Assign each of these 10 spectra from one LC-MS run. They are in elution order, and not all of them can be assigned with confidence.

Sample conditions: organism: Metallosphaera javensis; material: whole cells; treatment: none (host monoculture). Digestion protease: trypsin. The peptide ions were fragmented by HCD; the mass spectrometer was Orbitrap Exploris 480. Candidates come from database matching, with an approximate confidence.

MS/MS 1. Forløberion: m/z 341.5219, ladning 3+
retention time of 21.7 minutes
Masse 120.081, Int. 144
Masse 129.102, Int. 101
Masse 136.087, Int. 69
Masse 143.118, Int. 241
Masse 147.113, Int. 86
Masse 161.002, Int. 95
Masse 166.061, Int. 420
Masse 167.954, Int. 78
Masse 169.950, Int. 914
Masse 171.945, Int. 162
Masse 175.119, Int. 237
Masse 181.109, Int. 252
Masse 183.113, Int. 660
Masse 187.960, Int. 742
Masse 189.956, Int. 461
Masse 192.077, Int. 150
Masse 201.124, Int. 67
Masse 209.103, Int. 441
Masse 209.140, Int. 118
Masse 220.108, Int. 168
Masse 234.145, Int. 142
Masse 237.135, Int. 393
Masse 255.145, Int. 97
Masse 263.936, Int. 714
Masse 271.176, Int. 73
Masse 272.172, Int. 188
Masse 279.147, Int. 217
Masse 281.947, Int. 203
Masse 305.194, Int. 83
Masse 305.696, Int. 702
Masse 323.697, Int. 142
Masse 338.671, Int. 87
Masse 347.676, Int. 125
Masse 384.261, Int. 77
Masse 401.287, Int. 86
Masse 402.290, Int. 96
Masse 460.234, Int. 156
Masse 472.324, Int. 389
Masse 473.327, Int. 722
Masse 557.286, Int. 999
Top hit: GAK[+14.0157]LEEFSK
Probability: 0.35
Alternatives: nothing close
Interpreted peaks:
Masse 120.081, Int. 144 Imm-F
Masse 129.102, Int. 101 y1-H2O+
Masse 136.087, Int. 69 ?
Masse 143.118, Int. 241 ?
Masse 147.113, Int. 86 y1+
Masse 161.002, Int. 95 ?
Masse 166.061, Int. 420 ?
Masse 167.954, Int. 78 ?
Masse 169.950, Int. 914 ?
Masse 171.945, Int. 162 ?
Masse 175.119, Int. 237 ?
Masse 181.109, Int. 252 ?
Masse 183.113, Int. 660 ?
Masse 187.960, Int. 742 ?
Masse 189.956, Int. 461 ?
Masse 192.077, Int. 150 ?
Masse 201.124, Int. 67 ?
Masse 209.103, Int. 441 ?
Masse 209.140, Int. 118 ?
Masse 220.108, Int. 168 ?
Masse 234.145, Int. 142 y2+
Masse 237.135, Int. 393 ?
Masse 255.145, Int. 97 ?
Masse 263.936, Int. 714 ?
Masse 271.176, Int. 73 b3+
Masse 272.172, Int. 188 ?
Masse 279.147, Int. 217 ?
Masse 281.947, Int. 203 ?
Masse 305.194, Int. 83 ?
Masse 305.696, Int. 702 ?
Masse 323.697, Int. 142 ?
Masse 338.671, Int. 87 ?
Masse 347.676, Int. 125 ?
Masse 384.261, Int. 77 b4+
Masse 401.287, Int. 86 ?
Masse 402.290, Int. 96 ?
Masse 460.234, Int. 156 ?
Masse 472.324, Int. 389 ?
Masse 473.327, Int. 722 ?
Masse 557.286, Int. 999 ?

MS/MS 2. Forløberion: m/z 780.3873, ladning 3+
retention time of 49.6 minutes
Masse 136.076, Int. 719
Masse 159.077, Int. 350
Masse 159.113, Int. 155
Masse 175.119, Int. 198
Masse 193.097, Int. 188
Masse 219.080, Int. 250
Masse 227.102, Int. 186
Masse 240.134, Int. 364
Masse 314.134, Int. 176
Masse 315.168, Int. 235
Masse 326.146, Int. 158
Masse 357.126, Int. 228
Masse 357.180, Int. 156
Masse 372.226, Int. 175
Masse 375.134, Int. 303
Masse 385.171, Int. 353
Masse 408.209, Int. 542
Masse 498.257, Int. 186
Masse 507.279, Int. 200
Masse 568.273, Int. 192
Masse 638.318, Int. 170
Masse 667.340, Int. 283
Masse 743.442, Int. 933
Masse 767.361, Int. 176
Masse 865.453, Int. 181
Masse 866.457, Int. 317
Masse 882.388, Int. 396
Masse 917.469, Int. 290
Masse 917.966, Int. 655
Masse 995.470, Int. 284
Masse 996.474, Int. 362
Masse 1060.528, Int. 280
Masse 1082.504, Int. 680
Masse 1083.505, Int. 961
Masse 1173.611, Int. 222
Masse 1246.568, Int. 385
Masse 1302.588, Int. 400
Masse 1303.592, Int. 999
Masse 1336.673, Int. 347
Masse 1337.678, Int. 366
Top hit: MSSSIPESAIYLSDDPK[+14.0157]TVER
Probability: 0.30
Alternatives: MSSSIPESAIYLSDDPKTVE[+14.0157]R (0.10)
The peaks do not settle the modification site.
Interpreted peaks, assuming the first:
Masse 136.076, Int. 719 Imm-Y
Masse 159.077, Int. 350 ?
Masse 159.113, Int. 155 ?
Masse 175.119, Int. 198 y1+
Masse 193.097, Int. 188 ?
Masse 219.080, Int. 250 b2+
Masse 227.102, Int. 186 ?
Masse 240.134, Int. 364 ?
Masse 314.134, Int. 176 int(PES)
Masse 315.168, Int. 235 ?
Masse 326.146, Int. 158 ?
Masse 357.126, Int. 228 ?
Masse 357.180, Int. 156 ?
Masse 372.226, Int. 175 y6++
Masse 375.134, Int. 303 b4-H2O+
Masse 385.171, Int. 353 int(PESA)
Masse 408.209, Int. 542 ?
Masse 498.257, Int. 186 int(PESAI)
Masse 507.279, Int. 200 ?
Masse 568.273, Int. 192 ?
Masse 638.318, Int. 170 ?
Masse 667.340, Int. 283 ?
Masse 743.442, Int. 933 y6+
Masse 767.361, Int. 176 ?
Masse 865.453, Int. 181 ?
Masse 866.457, Int. 317 ?
Masse 882.388, Int. 396 ?
Masse 917.469, Int. 290 y16++
Masse 917.966, Int. 655 ?
Masse 995.470, Int. 284 ?
Masse 996.474, Int. 362 ?
Masse 1060.528, Int. 280 y9+
Masse 1082.504, Int. 680 ?
Masse 1083.505, Int. 961 ?
Masse 1173.611, Int. 222 y10+
Masse 1246.568, Int. 385 ?
Masse 1302.588, Int. 400 ?
Masse 1303.592, Int. 999 ?
Masse 1336.673, Int. 347 y11+
Masse 1337.678, Int. 366 y11+ isotope

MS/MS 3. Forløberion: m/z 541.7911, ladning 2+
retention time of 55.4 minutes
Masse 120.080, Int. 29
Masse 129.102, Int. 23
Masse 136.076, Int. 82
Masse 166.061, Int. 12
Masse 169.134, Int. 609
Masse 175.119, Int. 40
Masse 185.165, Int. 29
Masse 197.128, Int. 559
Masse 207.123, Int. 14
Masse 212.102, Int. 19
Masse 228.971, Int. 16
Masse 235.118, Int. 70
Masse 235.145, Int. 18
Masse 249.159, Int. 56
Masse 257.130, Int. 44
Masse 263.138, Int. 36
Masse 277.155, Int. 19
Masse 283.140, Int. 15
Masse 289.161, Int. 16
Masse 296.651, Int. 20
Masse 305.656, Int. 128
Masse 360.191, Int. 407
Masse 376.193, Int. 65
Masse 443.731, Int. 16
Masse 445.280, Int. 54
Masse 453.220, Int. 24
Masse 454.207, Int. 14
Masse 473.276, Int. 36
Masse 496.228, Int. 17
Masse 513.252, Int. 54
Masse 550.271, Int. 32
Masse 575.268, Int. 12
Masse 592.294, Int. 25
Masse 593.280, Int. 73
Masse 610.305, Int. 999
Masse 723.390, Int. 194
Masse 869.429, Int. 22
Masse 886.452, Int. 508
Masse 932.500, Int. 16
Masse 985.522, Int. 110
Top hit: PVYLPHSGGR
Probability: 0.99
Alternatives: nothing close
Interpreted peaks:
Masse 120.080, Int. 29 ?
Masse 129.102, Int. 23 ?
Masse 136.076, Int. 82 Imm-Y
Masse 166.061, Int. 12 ?
Masse 169.134, Int. 609 a2+
Masse 175.119, Int. 40 y1+
Masse 185.165, Int. 29 ?
Masse 197.128, Int. 559 b2+
Masse 207.123, Int. 14 int(PH-CO)
Masse 212.102, Int. 19 ?
Masse 228.971, Int. 16 ?
Masse 235.118, Int. 70 int(PH)
Masse 235.145, Int. 18 int(VY-CO)
Masse 249.159, Int. 56 int(YL-CO)
Masse 257.130, Int. 44 y5++
Masse 263.138, Int. 36 int(VY)
Masse 277.155, Int. 19 int(YL)
Masse 283.140, Int. 15 ?
Masse 289.161, Int. 16 y3+
Masse 296.651, Int. 20 y6-H2O++
Masse 305.656, Int. 128 y6++
Masse 360.191, Int. 407 b3+
Masse 376.193, Int. 65 y4+
Masse 443.731, Int. 16 y8++
Masse 445.280, Int. 54 a4+
Masse 453.220, Int. 24 ?
Masse 454.207, Int. 14 ?
Masse 473.276, Int. 36 b4+
Masse 496.228, Int. 17 y5-NH3+
Masse 513.252, Int. 54 y5+
Masse 550.271, Int. 32 ?
Masse 575.268, Int. 12 ?
Masse 592.294, Int. 25 y6-H2O+
Masse 593.280, Int. 73 y6-NH3+
Masse 610.305, Int. 999 y6+
Masse 723.390, Int. 194 y7+
Masse 869.429, Int. 22 y8-NH3+
Masse 886.452, Int. 508 y8+
Masse 932.500, Int. 16 ?
Masse 985.522, Int. 110 y9+

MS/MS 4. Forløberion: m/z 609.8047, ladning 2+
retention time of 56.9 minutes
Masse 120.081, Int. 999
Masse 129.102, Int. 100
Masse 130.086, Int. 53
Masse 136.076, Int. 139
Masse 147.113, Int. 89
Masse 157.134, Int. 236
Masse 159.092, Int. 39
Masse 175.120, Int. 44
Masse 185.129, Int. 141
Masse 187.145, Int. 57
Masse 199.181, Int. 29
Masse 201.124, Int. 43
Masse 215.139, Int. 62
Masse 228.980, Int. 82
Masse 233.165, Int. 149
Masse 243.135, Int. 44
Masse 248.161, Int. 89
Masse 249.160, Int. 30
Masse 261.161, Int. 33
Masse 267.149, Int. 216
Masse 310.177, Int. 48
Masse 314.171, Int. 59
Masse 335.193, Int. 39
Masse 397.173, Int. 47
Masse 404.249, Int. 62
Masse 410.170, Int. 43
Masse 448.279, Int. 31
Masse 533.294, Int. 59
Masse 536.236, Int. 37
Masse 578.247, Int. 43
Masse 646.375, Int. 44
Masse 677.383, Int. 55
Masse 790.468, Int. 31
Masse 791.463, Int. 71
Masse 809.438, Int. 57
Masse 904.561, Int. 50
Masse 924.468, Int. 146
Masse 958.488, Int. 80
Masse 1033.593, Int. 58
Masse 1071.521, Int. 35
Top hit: FFDYVE[+14.0157]GVTK
Probability: 0.55
Alternatives: nothing close
Interpreted peaks:
Masse 120.081, Int. 999 Imm-F
Masse 129.102, Int. 100 y1-H2O+
Masse 130.086, Int. 53 y1-NH3+
Masse 136.076, Int. 139 Imm-Y
Masse 147.113, Int. 89 y1+
Masse 157.134, Int. 236 ?
Masse 159.092, Int. 39 ?
Masse 175.120, Int. 44 ?
Masse 185.129, Int. 141 ?
Masse 187.145, Int. 57 ?
Masse 199.181, Int. 29 ?
Masse 201.124, Int. 43 int(VT)
Masse 215.139, Int. 62 int(VE[+14.0157]-CO)
Masse 228.980, Int. 82 ?
Masse 233.165, Int. 149 ?
Masse 243.135, Int. 44 int(VE[+14.0157])
Masse 248.161, Int. 89 y2+
Masse 249.160, Int. 30 ?
Masse 261.161, Int. 33 ?
Masse 267.149, Int. 216 a2+
Masse 310.177, Int. 48 ?
Masse 314.171, Int. 59 ?
Masse 335.193, Int. 39 ?
Masse 397.173, Int. 47 ?
Masse 404.249, Int. 62 y4+
Masse 410.170, Int. 43 b3+
Masse 448.279, Int. 31 ?
Masse 533.294, Int. 59 ?
Masse 536.236, Int. 37 ?
Masse 578.247, Int. 43 ?
Masse 646.375, Int. 44 y6+
Masse 677.383, Int. 55 ?
Masse 790.468, Int. 31 ?
Masse 791.463, Int. 71 ?
Masse 809.438, Int. 57 y7+
Masse 904.561, Int. 50 ?
Masse 924.468, Int. 146 y8+
Masse 958.488, Int. 80 ?
Masse 1033.593, Int. 58 ?
Masse 1071.521, Int. 35 y9+

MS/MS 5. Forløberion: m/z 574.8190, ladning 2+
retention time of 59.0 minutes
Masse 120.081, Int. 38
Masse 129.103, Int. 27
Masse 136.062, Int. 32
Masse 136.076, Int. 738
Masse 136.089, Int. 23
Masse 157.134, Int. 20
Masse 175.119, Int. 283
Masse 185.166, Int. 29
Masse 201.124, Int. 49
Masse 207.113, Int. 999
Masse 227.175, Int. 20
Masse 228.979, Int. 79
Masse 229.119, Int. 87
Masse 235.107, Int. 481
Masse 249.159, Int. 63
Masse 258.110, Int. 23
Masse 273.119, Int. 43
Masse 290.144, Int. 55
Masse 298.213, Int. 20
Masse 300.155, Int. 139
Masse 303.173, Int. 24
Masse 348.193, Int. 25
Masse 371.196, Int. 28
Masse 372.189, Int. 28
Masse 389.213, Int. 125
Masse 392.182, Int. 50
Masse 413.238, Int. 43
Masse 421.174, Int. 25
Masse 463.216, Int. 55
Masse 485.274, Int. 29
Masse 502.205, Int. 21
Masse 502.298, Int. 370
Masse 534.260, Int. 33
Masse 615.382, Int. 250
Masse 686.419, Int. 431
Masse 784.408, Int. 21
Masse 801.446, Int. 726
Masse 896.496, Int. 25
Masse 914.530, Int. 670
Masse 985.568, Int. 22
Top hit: AYLN[+0.9840]AILVDR
Probability: 0.99
Alternatives: nothing close
Interpreted peaks:
Masse 120.081, Int. 38 ?
Masse 129.103, Int. 27 ?
Masse 136.062, Int. 32 ?
Masse 136.076, Int. 738 Imm-Y
Masse 136.089, Int. 23 ?
Masse 157.134, Int. 20 ?
Masse 175.119, Int. 283 y1+
Masse 185.166, Int. 29 ?
Masse 201.124, Int. 49 int(LN[+0.9840]-CO)
Masse 207.113, Int. 999 a2+
Masse 227.175, Int. 20 int(IL)
Masse 228.979, Int. 79 ?
Masse 229.119, Int. 87 int(LN[+0.9840])
Masse 235.107, Int. 481 b2+
Masse 249.159, Int. 63 ?
Masse 258.110, Int. 23 ?
Masse 273.119, Int. 43 y2-NH3+
Masse 290.144, Int. 55 y2+
Masse 298.213, Int. 20 int(AIL)
Masse 300.155, Int. 139 int(LN[+0.9840]A)
Masse 303.173, Int. 24 ?
Masse 348.193, Int. 25 b3+
Masse 371.196, Int. 28 ?
Masse 372.189, Int. 28 y3-NH3+
Masse 389.213, Int. 125 y3+
Masse 392.182, Int. 50 int(YLN[+0.9840])
Masse 413.238, Int. 43 int(LN[+0.9840]AI)
Masse 421.174, Int. 25 ?
Masse 463.216, Int. 55 b4+
Masse 485.274, Int. 29 y4-NH3+
Masse 502.205, Int. 21 ?
Masse 502.298, Int. 370 y4+
Masse 534.260, Int. 33 b5+
Masse 615.382, Int. 250 y5+
Masse 686.419, Int. 431 y6+
Masse 784.408, Int. 21 ?
Masse 801.446, Int. 726 y7+
Masse 896.496, Int. 25 ?
Masse 914.530, Int. 670 y8+
Masse 985.568, Int. 22 ?

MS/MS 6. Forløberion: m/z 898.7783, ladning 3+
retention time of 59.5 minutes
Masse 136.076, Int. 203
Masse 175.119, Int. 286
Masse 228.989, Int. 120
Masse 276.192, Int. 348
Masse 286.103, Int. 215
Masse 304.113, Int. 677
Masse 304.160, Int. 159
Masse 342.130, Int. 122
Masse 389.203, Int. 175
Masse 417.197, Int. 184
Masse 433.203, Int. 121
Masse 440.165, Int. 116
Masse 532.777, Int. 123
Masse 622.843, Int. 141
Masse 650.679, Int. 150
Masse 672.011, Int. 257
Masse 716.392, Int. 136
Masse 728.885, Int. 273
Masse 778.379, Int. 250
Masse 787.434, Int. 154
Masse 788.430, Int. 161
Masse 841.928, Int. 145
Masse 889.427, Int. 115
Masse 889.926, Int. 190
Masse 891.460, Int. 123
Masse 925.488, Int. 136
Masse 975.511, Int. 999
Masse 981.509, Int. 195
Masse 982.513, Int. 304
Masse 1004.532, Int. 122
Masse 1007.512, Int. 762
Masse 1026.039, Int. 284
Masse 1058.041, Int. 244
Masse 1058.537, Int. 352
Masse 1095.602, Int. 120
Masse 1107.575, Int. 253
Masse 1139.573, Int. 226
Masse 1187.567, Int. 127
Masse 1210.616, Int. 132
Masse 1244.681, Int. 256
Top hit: TSDLYTPGIHM[+15.9949]AVLDLDKET[+27.9949]GFAR
Probability: 0.30
Alternatives: nothing close
Interpreted peaks:
Masse 136.076, Int. 203 Imm-Y
Masse 175.119, Int. 286 y1+
Masse 228.989, Int. 120 ?
Masse 276.192, Int. 348 ?
Masse 286.103, Int. 215 b3-H2O+
Masse 304.113, Int. 677 b3+
Masse 304.160, Int. 159 ?
Masse 342.130, Int. 122 ?
Masse 389.203, Int. 175 a4+
Masse 417.197, Int. 184 b4+
Masse 433.203, Int. 121 ?
Masse 440.165, Int. 116 ?
Masse 532.777, Int. 123 y9++
Masse 622.843, Int. 141 ?
Masse 650.679, Int. 150 ?
Masse 672.011, Int. 257 ?
Masse 716.392, Int. 136 ?
Masse 728.885, Int. 273 ?
Masse 778.379, Int. 250 b7+
Masse 787.434, Int. 154 ?
Masse 788.430, Int. 161 ?
Masse 841.928, Int. 145 ?
Masse 889.427, Int. 115 ?
Masse 889.926, Int. 190 ?
Masse 891.460, Int. 123 ?
Masse 925.488, Int. 136 ?
Masse 975.511, Int. 999 y18-CH4SO++
Masse 981.509, Int. 195 ?
Masse 982.513, Int. 304 ?
Masse 1004.532, Int. 122 ?
Masse 1007.512, Int. 762 y18++
Masse 1026.039, Int. 284 y19-CH4SO++
Masse 1058.041, Int. 244 y19++
Masse 1058.537, Int. 352 b19++
Masse 1095.602, Int. 120 ?
Masse 1107.575, Int. 253 y20-CH4SO++
Masse 1139.573, Int. 226 y20++
Masse 1187.567, Int. 127 ?
Masse 1210.616, Int. 132 ?
Masse 1244.681, Int. 256 ?

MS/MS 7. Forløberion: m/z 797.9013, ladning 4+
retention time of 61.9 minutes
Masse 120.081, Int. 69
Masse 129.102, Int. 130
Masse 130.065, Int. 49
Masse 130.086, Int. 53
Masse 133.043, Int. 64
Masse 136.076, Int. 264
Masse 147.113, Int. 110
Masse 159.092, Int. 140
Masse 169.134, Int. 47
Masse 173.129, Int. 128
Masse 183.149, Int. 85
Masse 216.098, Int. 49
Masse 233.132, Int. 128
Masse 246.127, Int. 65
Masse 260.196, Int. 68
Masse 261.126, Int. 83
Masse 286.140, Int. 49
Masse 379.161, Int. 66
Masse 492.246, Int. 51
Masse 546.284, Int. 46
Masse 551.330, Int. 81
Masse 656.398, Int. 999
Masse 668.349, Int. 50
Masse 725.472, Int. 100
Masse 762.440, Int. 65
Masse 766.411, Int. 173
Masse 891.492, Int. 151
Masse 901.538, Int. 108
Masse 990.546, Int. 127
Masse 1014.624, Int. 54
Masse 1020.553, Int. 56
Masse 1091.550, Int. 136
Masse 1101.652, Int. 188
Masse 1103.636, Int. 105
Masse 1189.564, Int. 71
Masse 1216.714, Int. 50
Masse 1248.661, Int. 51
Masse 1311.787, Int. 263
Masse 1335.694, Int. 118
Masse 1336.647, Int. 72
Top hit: WLSLPGETRPLILC[+57.0215]EYAHAMGNSLGGFAK
Probability: 0.45
Alternatives: nothing close
Interpreted peaks:
Masse 120.081, Int. 69 Imm-F
Masse 129.102, Int. 130 y1-H2O+
Masse 130.065, Int. 49 ?
Masse 130.086, Int. 53 y1-NH3+
Masse 133.043, Int. 64 Imm-C(cam)
Masse 136.076, Int. 264 Imm-Y
Masse 147.113, Int. 110 y1+
Masse 159.092, Int. 140 Imm-W
Masse 169.134, Int. 47 ?
Masse 173.129, Int. 128 ?
Masse 183.149, Int. 85 ?
Masse 216.098, Int. 49 ?
Masse 233.132, Int. 128 ?
Masse 246.127, Int. 65 ?
Masse 260.196, Int. 68 ?
Masse 261.126, Int. 83 ?
Masse 286.140, Int. 49 ?
Masse 379.161, Int. 66 ?
Masse 492.246, Int. 51 ?
Masse 546.284, Int. 46 ?
Masse 551.330, Int. 81 ?
Masse 656.398, Int. 999 ?
Masse 668.349, Int. 50 ?
Masse 725.472, Int. 100 ?
Masse 762.440, Int. 65 ?
Masse 766.411, Int. 173 ?
Masse 891.492, Int. 151 ?
Masse 901.538, Int. 108 ?
Masse 990.546, Int. 127 ?
Masse 1014.624, Int. 54 ?
Masse 1020.553, Int. 56 ?
Masse 1091.550, Int. 136 ?
Masse 1101.652, Int. 188 ?
Masse 1103.636, Int. 105 ?
Masse 1189.564, Int. 71 y12+
Masse 1216.714, Int. 50 ?
Masse 1248.661, Int. 51 ?
Masse 1311.787, Int. 263 ?
Masse 1335.694, Int. 118 ?
Masse 1336.647, Int. 72 y25-NH3++

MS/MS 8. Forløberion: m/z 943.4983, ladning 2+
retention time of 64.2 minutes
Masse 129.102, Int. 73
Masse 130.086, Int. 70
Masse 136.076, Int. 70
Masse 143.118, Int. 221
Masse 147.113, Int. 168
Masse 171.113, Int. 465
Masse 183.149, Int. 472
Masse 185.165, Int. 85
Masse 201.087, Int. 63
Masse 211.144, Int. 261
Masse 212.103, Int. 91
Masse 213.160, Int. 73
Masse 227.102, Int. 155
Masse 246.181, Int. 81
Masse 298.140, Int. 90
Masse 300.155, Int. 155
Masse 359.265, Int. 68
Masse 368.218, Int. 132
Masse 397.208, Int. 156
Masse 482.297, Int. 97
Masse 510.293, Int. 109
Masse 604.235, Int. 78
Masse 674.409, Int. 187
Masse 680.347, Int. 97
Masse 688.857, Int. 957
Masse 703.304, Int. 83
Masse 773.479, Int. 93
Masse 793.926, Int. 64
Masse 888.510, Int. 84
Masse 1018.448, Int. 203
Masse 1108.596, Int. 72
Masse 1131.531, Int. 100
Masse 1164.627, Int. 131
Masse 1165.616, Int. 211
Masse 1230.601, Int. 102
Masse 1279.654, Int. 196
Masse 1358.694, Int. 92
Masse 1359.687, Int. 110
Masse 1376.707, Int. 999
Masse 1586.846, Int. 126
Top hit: VAEPLPNGGYN[+0.9840]VSLDLVK
Probability: 0.95
Alternatives: nothing close
Interpreted peaks:
Masse 129.102, Int. 73 y1-H2O+
Masse 130.086, Int. 70 y1-NH3+
Masse 136.076, Int. 70 Imm-Y
Masse 143.118, Int. 221 a2+
Masse 147.113, Int. 168 y1+
Masse 171.113, Int. 465 b2+
Masse 183.149, Int. 472 int(PL-CO)
Masse 185.165, Int. 85 int(LV-CO)
Masse 201.087, Int. 63 int(AE)
Masse 211.144, Int. 261 int(PL)
Masse 212.103, Int. 91 int(PN)
Masse 213.160, Int. 73 int(LV)
Masse 227.102, Int. 155 int(EP)
Masse 246.181, Int. 81 y2+
Masse 298.140, Int. 90 int(AEP)
Masse 300.155, Int. 155 b3+
Masse 359.265, Int. 68 y3+
Masse 368.218, Int. 132 ?
Masse 397.208, Int. 156 b4+
Masse 482.297, Int. 97 a5+
Masse 510.293, Int. 109 b5+
Masse 604.235, Int. 78 int(PNGGYN[+0.9840])
Masse 674.409, Int. 187 y6+
Masse 680.347, Int. 97 y13-NH3++
Masse 688.857, Int. 957 y13++
Masse 703.304, Int. 83 ?
Masse 773.479, Int. 93 y7+
Masse 793.926, Int. 64 y15++
Masse 888.510, Int. 84 y8+
Masse 1018.448, Int. 203 ?
Masse 1108.596, Int. 72 y10+
Masse 1131.531, Int. 100 ?
Masse 1164.627, Int. 131 ?
Masse 1165.616, Int. 211 y11+
Masse 1230.601, Int. 102 ?
Masse 1279.654, Int. 196 y12+
Masse 1358.694, Int. 92 y13-H2O+
Masse 1359.687, Int. 110 y13-NH3+
Masse 1376.707, Int. 999 y13+
Masse 1586.846, Int. 126 y15+

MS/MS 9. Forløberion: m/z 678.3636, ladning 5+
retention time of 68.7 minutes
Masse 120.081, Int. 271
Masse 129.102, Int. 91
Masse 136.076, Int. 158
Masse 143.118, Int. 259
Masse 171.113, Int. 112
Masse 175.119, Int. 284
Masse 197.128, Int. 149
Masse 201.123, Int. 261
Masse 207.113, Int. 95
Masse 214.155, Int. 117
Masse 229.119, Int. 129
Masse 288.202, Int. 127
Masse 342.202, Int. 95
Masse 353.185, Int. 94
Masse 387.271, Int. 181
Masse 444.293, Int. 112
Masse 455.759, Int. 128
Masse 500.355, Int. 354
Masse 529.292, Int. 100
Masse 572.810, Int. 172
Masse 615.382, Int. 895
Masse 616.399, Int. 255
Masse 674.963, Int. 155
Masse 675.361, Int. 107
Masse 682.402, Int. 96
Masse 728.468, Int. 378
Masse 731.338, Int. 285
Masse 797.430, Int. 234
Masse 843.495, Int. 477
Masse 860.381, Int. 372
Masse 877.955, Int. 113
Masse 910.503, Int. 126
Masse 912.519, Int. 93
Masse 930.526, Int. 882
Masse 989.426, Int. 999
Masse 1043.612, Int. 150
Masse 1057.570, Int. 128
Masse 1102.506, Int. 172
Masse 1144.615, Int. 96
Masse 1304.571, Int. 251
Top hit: no confident match

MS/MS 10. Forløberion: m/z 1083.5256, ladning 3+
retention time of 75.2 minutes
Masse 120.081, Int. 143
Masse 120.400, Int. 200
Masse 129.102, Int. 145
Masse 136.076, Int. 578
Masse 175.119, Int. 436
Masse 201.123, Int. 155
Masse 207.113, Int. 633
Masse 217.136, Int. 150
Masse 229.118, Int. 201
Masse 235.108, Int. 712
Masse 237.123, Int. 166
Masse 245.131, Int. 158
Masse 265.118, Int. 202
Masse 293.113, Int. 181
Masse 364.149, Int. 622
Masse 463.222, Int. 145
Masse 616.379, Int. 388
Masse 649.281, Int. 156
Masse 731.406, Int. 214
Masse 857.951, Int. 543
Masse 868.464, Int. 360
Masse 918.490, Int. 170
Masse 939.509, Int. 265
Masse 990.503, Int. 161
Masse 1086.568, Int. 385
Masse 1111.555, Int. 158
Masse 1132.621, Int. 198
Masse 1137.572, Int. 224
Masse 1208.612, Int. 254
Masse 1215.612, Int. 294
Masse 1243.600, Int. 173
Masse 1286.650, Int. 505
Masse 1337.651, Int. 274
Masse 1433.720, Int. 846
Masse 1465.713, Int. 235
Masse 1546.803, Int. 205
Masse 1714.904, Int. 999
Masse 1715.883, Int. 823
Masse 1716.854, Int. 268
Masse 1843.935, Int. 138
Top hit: AYEVEGITYTYNEPAIFAEFAHDTGVLAR via the M+1 peak
Probability: 0.99
Alternatives: nothing close
Interpreted peaks:
Masse 120.081, Int. 143 Imm-F
Masse 120.400, Int. 200 ?
Masse 129.102, Int. 145 ?
Masse 136.076, Int. 578 Imm-Y
Masse 175.119, Int. 436 y1+
Masse 201.123, Int. 155 int(EV-CO)
Masse 207.113, Int. 633 a2+
Masse 217.136, Int. 150 ?
Masse 229.118, Int. 201 int(EV)
Masse 235.108, Int. 712 b2+
Masse 237.123, Int. 166 int(TY-CO)
Masse 245.131, Int. 158 ?
Masse 265.118, Int. 202 int(TY)
Masse 293.113, Int. 181 int(YE)
Masse 364.149, Int. 622 b3+
Masse 463.222, Int. 145 b4+
Masse 616.379, Int. 388 y6+
Masse 649.281, Int. 156 b6+
Masse 731.406, Int. 214 y7+
Masse 857.951, Int. 543 y16++
Masse 868.464, Int. 360 y8+
Masse 918.490, Int. 170 ?
Masse 939.509, Int. 265 y9+
Masse 990.503, Int. 161 ?
Masse 1086.568, Int. 385 y10+
Masse 1111.555, Int. 158 y20++
Masse 1132.621, Int. 198 ?
Masse 1137.572, Int. 224 ?
Masse 1208.612, Int. 254 ?
Masse 1215.612, Int. 294 y11+
Masse 1243.600, Int. 173 y22++
Masse 1286.650, Int. 505 y12+
Masse 1337.651, Int. 274 ?
Masse 1433.720, Int. 846 y13+
Masse 1465.713, Int. 235 ?
Masse 1546.803, Int. 205 y14+
Masse 1714.904, Int. 999 y16+
Masse 1715.883, Int. 823 ?
Masse 1716.854, Int. 268 ?
Masse 1843.935, Int. 138 y17+